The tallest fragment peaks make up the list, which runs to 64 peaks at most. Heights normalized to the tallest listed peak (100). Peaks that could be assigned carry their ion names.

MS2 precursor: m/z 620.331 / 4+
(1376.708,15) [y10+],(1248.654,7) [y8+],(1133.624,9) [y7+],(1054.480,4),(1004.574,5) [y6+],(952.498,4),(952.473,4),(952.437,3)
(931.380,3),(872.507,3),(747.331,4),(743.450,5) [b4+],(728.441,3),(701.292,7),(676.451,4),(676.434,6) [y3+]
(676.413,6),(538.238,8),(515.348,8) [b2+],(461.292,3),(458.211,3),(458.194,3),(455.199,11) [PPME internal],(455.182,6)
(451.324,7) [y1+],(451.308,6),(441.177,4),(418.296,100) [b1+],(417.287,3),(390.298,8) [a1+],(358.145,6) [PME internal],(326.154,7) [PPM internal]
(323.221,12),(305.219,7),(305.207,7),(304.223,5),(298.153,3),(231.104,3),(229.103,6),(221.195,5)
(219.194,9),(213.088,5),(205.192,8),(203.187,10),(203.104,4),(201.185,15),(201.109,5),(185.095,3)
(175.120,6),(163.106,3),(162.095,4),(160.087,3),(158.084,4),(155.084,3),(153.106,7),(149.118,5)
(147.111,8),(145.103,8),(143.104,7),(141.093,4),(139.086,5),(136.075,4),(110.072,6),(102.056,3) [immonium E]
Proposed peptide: [iTRAQ8plex]-LPPMETEGADEGRDPQK[iTRAQ8plex] (highly likely, 90%)
PTMs: an iTRAQ 8-plex tag on the N-terminus and an iTRAQ 8-plex tag on K17
Chemical formula: C91[13C]14H172N28[15N]2O36S
Calculated mass: 2477.2682 Da
Intensity explained: 42%
Cleavages seen: 9 of 16
Protein match: UBR-type domain-containing protein (UBR4, A0ABI7ZK53)
Residues: 2705-2721
Protein's organism: Felis catus
Observed mass: 2477.295 Da
Residues the ladder does not order: P3-M4, E5-E7, G8-A9, G12-D14, P15-Q16

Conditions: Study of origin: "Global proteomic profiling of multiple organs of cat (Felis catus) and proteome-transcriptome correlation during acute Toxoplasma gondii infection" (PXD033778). The specimen is from Felis catus. Recorded for this sample: time: 7 days post-infection. The digestion used trypsin. The mass spectrometer used for acquisition was TripleTOF 5600.